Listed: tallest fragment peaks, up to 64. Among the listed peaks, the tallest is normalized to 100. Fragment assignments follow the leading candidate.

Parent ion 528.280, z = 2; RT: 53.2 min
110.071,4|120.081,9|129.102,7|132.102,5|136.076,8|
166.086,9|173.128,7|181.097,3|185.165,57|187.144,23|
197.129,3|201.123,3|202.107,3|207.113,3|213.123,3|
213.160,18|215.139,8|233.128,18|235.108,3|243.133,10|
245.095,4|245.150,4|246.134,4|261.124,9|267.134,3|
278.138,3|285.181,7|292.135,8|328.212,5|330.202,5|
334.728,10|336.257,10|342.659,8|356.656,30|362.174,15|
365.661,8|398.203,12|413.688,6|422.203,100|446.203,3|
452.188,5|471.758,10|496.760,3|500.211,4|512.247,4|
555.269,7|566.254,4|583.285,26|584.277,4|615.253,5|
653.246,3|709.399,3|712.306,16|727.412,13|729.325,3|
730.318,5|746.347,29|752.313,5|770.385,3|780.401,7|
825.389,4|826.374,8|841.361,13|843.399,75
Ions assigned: 132.102 is y1 +L; 398.203 is y3 +HE; 512.247 is y4 +N; 583.285 is y5 +A; 746.347 is y6 +Y; 843.399 is y7 +P; 422.203 is y7++; 213.160 is b2 +VI; 243.133 is y2-H2O; 566.254 is y5-NH3; 729.325 is y6-NH3; 825.389 is y7-H2O; 826.374 is y7-NH3; 413.688 is y7-NH3++; 185.165 is a2; 207.113 is YA-CO internal; 233.128 is PY-CO internal; 235.108 is YA internal; 261.124 is PY internal; 446.203 is PYAN internal; 452.188 is ANHE internal; 712.306 is PYANHE internal; 110.071 is Imm-H; 136.076 is Imm-Y
ID: VIPYANHEL
Confidence in the match: 99%
PTMs: none | Calculated monoisotopic mass: 1054.5447 Da | From protein: BLOC-2 complex member HPS3 (HPS3, Q969F9) | Position in protein: 919-927 | Neutral mass: 1054.545 Da | Residues the ladder does not order: V1-I2, H7-E8

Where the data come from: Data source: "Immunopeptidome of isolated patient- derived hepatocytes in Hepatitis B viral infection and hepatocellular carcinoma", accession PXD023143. Sampled organism(s): Homo sapiens. The sample: extract: HLA-I bound peptides (immunoprecipitation). Was there a digestion step? No, the peptides were measured without protease treatment. Instrument: Orbitrap Fusion Lumos, HCD.